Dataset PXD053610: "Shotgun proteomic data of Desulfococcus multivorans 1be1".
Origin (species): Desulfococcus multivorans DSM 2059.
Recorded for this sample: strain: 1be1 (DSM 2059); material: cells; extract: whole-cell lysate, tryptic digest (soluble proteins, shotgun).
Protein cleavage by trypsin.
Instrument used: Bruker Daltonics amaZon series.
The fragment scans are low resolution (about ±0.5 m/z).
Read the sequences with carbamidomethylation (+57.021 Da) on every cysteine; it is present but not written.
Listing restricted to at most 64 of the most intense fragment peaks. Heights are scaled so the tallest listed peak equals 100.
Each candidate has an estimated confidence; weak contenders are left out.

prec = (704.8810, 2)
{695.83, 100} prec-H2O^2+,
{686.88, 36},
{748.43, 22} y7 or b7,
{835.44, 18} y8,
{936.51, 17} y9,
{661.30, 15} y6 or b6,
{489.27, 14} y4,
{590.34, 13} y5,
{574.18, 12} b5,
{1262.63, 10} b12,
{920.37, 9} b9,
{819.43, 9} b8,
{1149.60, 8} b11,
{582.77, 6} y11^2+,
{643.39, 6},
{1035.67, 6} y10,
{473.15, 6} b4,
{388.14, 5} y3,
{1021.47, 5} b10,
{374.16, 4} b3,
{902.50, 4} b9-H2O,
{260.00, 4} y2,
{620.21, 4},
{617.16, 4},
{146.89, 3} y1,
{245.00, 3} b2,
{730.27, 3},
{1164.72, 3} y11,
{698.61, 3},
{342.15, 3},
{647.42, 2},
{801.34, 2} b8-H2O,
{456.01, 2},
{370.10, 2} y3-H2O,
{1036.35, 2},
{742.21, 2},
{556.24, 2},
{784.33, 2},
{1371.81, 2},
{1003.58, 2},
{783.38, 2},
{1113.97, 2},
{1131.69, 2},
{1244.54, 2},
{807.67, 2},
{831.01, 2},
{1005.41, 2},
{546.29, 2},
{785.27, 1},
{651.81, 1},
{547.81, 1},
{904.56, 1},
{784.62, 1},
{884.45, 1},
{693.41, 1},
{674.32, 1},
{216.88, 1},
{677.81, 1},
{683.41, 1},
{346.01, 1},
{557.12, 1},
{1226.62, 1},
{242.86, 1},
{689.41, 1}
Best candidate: MLEVTSSATTQLK - 99%
Matched intensity: 74%; Measured neutral mass: 1407.747 Da; Stretches of unproven order: M1-L2, S6-A8